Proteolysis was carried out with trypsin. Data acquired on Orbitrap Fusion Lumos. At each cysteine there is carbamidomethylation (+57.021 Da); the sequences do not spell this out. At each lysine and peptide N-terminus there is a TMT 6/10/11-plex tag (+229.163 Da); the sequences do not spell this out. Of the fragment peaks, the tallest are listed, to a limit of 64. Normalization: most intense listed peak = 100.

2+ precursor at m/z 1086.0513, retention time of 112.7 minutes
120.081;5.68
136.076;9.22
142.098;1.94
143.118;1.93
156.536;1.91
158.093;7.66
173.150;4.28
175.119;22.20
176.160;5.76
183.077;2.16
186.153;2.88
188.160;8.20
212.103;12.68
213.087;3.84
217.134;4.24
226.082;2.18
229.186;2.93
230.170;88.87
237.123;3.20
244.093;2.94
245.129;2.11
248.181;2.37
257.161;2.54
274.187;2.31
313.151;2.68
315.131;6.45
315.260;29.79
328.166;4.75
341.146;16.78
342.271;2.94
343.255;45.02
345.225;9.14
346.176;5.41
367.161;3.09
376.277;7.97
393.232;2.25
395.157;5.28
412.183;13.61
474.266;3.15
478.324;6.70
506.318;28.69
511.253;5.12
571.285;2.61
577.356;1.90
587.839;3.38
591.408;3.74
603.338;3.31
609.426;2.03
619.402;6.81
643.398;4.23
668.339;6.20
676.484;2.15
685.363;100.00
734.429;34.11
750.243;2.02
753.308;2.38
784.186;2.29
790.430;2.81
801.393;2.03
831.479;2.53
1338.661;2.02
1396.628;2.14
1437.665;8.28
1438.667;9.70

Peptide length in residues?
It has 16 residues.

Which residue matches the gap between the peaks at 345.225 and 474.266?
Spacing 129.041 -> glutamate (E), residue mass 129.043.

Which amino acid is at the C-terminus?
It is arginine (R).

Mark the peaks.
| m/z | ion |
|---|---|
| 685.363 | y(6) |
| 230.170 | intact tag |
| 343.255 | b(1) |
| 734.429 | b(4) |
| 315.260 | a(1) |
| 506.318 | b(2) |
| 175.119 | y(1) |
| 341.146 | int(PNE) |
| 412.183 | int(PNEA) |
| 212.103 | int(PN) |
| 1438.667 | y(12) M+1 |
| 136.076 | imm(Y) |
| 345.225 | y(3) |
| 1437.665 | y(12) |
| 158.093 | y(1)-NH3 |
| 619.402 | b(3) |
| 478.324 | a(2) |
| 315.131 | int(NEA) |
| 668.339 | y(6)-NH3 |
| 120.081 | imm(F) |
| 346.176 | int(PFT) |
| 511.253 | int(PNEAV) |
| 328.166 | int(PFT-H2O) |
| 217.134 | int(PF-CO) |
| 213.087 | int(DP) |
| 591.408 | a(3) |
| 474.266 | y(4) |
| 244.093 | int(NE) |
| 571.285 | y(5)-NH3 |
| 257.161 | y(2)-NH3 |
| 831.479 | b(5) |
| 753.308 | int(PFTYED) |
| 274.187 | y(2) |
| 226.082 | int(NE-H2O) |
| 245.129 | int(PF) |

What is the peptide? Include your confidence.
IYIDPFTYEDPNEAVR
Estimated probability: 99%

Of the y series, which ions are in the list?
y1, y2, y3, y4, y6 and y12.

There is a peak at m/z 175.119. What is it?
At m/z 175.119 the ion is y(1), which denotes the last residue (R), charge 1+.